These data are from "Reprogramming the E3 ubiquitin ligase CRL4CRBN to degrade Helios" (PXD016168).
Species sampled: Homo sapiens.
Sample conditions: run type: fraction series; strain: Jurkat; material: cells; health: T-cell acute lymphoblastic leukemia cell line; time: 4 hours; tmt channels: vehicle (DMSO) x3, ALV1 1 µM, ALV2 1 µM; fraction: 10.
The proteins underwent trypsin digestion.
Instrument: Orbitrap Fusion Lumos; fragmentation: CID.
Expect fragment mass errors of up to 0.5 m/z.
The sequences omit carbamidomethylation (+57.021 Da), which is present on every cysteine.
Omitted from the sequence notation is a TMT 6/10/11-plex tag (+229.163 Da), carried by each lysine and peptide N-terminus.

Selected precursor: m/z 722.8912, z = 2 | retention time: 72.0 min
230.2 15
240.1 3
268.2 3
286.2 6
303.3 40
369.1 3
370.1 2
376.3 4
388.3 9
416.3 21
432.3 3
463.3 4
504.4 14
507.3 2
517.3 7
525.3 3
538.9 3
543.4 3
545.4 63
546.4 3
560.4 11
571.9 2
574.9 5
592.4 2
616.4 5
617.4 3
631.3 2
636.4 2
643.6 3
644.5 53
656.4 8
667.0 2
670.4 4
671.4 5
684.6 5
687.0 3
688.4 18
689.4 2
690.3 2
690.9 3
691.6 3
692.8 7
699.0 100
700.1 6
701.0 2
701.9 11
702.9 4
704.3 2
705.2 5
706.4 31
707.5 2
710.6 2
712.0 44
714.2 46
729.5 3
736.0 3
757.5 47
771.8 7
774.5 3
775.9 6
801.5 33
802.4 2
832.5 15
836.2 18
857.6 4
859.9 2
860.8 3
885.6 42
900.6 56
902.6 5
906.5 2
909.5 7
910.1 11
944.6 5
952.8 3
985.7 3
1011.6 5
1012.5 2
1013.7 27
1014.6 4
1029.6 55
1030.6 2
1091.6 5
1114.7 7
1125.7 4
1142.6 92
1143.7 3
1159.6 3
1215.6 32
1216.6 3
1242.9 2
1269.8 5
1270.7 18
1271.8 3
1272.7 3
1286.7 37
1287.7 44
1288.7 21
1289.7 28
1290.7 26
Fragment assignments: 303.3 = y2, 432.3 = y3, 560.4 = y4, 688.4 = y5, 801.5 = y6, 900.6 = y7, 1029.6 = y8, 416.3 = b1, 545.4 = b2, 644.5 = b3, 757.5 = b4, 885.6 = b5, 1013.7 = b6, 1142.6 = b7, 1270.7 = b8, 286.2 = y2-NH3, 543.4 = y4-NH3, 670.4 = y5-H2O, 671.4 = y5-NH3, 1011.6 = y8-H2O, 1125.7 = b7-NH3, 388.3 = a1, 517.3 = a2, 616.4 = a3, 729.5 = a4, 857.6 = a5, 985.7 = a6, 1114.7 = a7, 714.2 = prec-H2O(2+), 546.4 = b2 iso1, 689.4 = y5 iso1, 802.4 = y6 iso1, 1014.6 = b6 iso1, 1030.6 = y8 iso1, 1143.7 = b7 iso1, 1271.8 = b8 iso1
Suggested sequence: WEVLQQEQR
Confidence: 99%
Next best: none
Calculated mass: 1443.7673 Da; Precursor error: +0.4 ppm; Share of listed intensity explained: 53%; Bonds covered: 8 of 8; Protein: RAB6-interacting golgin (GORAB, Q5T7V8); Taxon: Homo sapiens; Measured neutral mass: 1443.768 Da